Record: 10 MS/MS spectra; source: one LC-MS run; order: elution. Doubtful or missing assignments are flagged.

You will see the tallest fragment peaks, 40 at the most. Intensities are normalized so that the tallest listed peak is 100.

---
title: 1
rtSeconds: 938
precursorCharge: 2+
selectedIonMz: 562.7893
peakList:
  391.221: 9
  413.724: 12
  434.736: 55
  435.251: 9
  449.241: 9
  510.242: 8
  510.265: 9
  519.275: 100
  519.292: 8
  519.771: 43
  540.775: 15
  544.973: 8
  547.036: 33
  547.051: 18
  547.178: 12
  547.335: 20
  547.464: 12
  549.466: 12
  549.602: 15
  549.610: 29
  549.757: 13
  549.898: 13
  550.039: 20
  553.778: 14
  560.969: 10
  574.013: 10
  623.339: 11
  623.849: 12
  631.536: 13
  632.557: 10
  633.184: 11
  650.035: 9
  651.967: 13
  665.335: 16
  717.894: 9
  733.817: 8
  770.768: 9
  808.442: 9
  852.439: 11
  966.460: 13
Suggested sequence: no confident match

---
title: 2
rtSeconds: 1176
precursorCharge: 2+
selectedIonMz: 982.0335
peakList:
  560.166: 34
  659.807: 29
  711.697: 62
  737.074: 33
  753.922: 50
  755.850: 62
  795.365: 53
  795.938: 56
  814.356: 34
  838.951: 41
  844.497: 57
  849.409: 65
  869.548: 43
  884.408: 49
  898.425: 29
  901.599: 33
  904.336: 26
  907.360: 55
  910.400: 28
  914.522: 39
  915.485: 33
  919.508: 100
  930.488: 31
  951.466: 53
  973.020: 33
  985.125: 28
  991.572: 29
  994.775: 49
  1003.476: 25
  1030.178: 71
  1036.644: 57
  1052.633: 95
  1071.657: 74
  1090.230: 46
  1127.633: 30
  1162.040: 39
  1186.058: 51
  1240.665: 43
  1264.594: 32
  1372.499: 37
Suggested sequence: no confident match

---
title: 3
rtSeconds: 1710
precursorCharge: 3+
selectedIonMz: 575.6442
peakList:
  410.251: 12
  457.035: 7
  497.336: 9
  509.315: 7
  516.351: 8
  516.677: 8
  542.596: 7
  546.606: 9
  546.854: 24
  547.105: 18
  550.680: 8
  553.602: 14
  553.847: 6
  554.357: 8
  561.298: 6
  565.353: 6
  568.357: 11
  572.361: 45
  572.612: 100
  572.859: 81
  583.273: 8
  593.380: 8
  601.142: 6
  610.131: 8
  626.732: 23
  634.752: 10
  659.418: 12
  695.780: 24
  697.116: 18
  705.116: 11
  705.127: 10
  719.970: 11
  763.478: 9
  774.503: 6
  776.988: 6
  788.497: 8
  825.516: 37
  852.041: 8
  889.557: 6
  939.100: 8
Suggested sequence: unassigned

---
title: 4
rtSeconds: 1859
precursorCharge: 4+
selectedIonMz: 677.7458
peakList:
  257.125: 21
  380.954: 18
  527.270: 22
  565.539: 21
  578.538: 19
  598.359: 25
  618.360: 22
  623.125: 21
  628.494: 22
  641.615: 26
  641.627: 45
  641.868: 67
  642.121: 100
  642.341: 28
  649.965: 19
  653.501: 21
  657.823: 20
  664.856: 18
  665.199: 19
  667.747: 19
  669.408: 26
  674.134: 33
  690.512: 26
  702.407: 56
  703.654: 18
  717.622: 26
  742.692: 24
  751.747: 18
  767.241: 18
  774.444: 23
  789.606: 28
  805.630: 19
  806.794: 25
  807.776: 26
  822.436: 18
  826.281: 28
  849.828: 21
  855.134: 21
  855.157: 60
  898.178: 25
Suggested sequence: no confident match

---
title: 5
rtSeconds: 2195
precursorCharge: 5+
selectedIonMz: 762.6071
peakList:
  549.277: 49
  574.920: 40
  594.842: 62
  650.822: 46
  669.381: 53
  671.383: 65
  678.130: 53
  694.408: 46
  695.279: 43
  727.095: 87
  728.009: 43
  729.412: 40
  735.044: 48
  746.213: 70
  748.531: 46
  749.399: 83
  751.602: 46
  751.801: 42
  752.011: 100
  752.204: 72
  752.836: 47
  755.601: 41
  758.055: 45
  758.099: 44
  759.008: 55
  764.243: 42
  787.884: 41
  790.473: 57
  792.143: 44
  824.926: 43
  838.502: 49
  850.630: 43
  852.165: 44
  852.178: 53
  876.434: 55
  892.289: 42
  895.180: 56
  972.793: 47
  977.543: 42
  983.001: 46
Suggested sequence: not identified

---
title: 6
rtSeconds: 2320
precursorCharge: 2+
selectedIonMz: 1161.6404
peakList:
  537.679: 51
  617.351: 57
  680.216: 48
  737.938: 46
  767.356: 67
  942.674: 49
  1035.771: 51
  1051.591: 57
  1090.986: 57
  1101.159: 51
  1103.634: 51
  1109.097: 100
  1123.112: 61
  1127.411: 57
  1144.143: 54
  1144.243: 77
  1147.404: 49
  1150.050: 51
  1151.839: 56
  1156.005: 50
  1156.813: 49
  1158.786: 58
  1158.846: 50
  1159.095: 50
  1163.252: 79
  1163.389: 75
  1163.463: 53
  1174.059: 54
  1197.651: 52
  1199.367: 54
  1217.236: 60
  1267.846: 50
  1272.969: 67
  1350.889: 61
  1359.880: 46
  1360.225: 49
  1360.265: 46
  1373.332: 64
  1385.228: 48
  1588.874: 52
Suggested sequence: unassigned

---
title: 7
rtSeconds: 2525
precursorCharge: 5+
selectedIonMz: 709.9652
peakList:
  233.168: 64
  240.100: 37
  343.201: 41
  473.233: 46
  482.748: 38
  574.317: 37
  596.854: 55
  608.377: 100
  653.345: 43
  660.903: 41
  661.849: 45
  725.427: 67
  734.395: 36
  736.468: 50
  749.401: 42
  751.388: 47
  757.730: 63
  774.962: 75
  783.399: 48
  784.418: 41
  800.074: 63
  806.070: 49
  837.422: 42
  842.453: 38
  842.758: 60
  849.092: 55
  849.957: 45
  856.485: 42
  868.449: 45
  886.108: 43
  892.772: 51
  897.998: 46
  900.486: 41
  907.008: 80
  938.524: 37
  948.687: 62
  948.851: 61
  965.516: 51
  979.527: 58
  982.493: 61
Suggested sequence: none found

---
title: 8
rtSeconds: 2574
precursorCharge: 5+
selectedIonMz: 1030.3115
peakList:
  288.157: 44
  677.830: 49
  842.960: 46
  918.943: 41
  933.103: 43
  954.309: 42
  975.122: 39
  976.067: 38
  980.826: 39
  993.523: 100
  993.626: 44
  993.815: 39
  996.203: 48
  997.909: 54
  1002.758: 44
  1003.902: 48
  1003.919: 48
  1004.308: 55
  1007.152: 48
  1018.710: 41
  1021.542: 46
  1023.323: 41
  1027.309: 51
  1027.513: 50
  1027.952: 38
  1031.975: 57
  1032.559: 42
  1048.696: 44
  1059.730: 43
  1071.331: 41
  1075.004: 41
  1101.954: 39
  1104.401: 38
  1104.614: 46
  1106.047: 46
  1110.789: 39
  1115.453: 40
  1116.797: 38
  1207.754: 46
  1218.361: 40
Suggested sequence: not identified

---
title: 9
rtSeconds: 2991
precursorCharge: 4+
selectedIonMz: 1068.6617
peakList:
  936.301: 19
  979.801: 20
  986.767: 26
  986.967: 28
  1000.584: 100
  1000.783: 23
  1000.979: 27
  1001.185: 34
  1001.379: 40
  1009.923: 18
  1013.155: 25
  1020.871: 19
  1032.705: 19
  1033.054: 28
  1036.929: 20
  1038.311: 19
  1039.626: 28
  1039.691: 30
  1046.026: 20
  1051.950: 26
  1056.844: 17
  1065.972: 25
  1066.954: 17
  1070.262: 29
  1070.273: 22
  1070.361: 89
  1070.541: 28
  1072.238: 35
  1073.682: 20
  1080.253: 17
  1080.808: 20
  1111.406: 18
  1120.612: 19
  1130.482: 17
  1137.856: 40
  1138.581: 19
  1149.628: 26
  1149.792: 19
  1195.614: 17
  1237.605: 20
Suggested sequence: not identified

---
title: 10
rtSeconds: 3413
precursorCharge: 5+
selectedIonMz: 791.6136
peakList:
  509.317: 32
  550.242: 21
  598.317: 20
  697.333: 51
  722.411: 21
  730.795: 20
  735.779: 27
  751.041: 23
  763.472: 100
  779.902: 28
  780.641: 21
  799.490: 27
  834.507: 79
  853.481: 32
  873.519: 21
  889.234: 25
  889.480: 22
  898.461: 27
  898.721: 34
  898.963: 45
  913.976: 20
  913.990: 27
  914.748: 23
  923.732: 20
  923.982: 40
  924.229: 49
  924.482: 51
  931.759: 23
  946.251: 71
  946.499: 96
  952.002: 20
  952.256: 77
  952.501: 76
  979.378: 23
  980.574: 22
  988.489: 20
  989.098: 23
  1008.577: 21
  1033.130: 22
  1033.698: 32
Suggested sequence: no reliable match

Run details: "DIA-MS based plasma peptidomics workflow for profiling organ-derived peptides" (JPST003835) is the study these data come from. The biological source of the sample is Mus musculus. Experimental condition: material: liver; extract: endogenous peptide extract. No protease was used to prepare these peptides. The spectra were recorded on timsTOF HT.